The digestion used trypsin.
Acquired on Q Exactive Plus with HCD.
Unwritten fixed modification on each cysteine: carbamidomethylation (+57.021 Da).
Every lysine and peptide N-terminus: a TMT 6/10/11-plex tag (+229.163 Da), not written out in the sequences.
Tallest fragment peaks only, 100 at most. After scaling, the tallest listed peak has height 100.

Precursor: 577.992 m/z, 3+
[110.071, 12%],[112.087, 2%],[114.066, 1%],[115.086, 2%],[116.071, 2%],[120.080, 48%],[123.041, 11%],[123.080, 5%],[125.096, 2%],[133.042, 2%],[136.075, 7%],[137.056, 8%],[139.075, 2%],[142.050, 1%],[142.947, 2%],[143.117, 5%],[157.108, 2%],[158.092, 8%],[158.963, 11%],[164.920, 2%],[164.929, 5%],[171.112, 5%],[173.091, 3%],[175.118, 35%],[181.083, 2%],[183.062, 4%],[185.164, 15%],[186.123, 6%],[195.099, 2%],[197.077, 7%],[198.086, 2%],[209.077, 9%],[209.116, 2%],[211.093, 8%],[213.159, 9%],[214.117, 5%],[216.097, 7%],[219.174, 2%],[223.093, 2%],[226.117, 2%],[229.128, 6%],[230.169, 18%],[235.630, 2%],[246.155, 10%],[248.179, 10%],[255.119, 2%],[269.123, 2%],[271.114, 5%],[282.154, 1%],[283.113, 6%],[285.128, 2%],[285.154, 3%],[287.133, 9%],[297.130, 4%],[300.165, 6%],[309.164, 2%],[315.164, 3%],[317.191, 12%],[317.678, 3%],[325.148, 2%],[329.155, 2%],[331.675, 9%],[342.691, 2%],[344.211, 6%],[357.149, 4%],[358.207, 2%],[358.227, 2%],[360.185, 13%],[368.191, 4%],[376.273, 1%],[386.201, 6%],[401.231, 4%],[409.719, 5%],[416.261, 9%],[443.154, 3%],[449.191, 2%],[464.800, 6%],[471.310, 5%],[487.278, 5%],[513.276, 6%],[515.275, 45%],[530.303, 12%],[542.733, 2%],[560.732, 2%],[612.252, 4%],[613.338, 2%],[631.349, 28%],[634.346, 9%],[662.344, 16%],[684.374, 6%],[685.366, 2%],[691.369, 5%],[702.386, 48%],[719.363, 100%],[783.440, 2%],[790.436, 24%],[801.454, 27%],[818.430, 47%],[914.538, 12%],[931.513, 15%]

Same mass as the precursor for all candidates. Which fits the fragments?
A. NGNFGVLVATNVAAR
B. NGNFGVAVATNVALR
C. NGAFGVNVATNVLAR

Pick A, NGNFGVLVATNVAAR.

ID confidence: near certain, 99%
Marked peaks:
R-NH3 immonium: 112.087
F immonium: 120.080
int(VA-CO): 143.117
y1-H2O: 157.108
y1-NH3: 158.092
int(VA): 171.112
int(AT): 173.091
y1: 175.118
int(VL-CO): 185.164
int(NV-CO): 186.123
int(TN-H2O): 198.086
int(VL): 213.159
int(NV): 214.117
int(TN): 216.097
y2-NH3: 229.128
cleaved tag: 230.169
y2: 246.155
int(ATN-H2O): 269.123
int(NVA): 285.154
int(ATN): 287.133
y3-NH3: 300.165
int(TNV): 315.164
y3: 317.191
y7-H2O++: 342.691
b1: 344.211
int(VATN): 386.201
b2: 401.231
y4: 416.261
a3: 487.278
y5-NH3: 513.276
b3: 515.275
y5: 530.303
y6-H2O: 613.338
y6: 631.349
a4: 634.346
b4: 662.344
y7-H2O: 684.374
y7-NH3: 685.366
a5: 691.369
y7: 702.386
b5: 719.363
y8-H2O: 783.440
a6: 790.436
y8: 801.454
b6: 818.430
y9: 914.538
b7: 931.513